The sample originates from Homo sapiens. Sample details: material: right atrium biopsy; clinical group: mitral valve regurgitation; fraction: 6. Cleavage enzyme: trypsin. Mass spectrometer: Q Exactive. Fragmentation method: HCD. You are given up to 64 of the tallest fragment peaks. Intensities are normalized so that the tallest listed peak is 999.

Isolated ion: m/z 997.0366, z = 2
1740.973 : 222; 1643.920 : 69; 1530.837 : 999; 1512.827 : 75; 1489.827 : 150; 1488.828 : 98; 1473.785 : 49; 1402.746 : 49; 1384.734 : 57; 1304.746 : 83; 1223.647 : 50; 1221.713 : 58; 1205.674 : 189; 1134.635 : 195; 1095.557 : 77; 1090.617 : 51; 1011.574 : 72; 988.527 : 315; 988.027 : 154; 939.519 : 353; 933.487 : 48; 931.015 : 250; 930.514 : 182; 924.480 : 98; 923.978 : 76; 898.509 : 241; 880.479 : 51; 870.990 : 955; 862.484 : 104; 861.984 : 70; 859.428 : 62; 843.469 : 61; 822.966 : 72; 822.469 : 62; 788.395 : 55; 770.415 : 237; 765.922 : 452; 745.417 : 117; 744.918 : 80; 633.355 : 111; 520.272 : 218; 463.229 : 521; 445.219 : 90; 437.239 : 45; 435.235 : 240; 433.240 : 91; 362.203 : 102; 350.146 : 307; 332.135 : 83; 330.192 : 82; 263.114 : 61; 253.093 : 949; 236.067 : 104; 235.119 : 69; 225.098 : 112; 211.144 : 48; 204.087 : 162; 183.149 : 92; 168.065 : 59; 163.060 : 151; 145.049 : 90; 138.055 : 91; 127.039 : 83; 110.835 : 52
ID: DHPLPEVAHVKHLSASQK (99%)
Modifications: none
Monoisotopic mass: 1992.0541 Da
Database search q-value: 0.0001
From protein: Cytochrome c oxidase subunit 4 isoform 1, mitochondrial (COX4I1, P13073)
Residues: 43-60
Taxon: Homo sapiens
Neutral mass: 1992.059 Da
Interpreted peaks:
| m/z | ion |
|---|---|
| 362.203 | y3 |
| 433.240 | y4 |
| 520.272 | y5 |
| 633.355 | y6 |
| 770.415 | y7 |
| 898.509 | y8 |
| 1134.635 | y10 |
| 1205.674 | y11 |
| 1304.746 | y12 |
| 1530.837 | y14 |
| 765.922 | y14++ |
| 1643.920 | y15 |
| 822.469 | y15++ |
| 1740.973 | y16 |
| 870.990 | y16++ |
| 939.519 | y17++ |
| 253.093 | b2 |
| 350.146 | b3 |
| 463.229 | b4 |
| 788.395 | b7 |
| 859.428 | b8 |
| 1095.557 | b10 |
| 1223.647 | b11 |
| 1473.785 | b13 |
| 923.978 | b17++ |
| 1512.827 | y14-H2O |
| 861.984 | y16-H2O++ |
| 862.484 | y16-NH3++ |
| 930.514 | y17-H2O++ |
| 931.015 | y17-NH3++ |
| 332.135 | b3-H2O |
| 445.219 | b4-H2O |
| 225.098 | a2 |
| 435.235 | a4 |
| 988.027 | prec-H2O++ |
| 988.527 | prec-NH3++ |
| 183.149 | int. PL-CO |
| 211.144 | int. PL |
| 235.119 | int. HP |
| 437.239 | int. PLPE |
| 822.966 | y15++ isotope |
| 924.480 | b17++ isotope |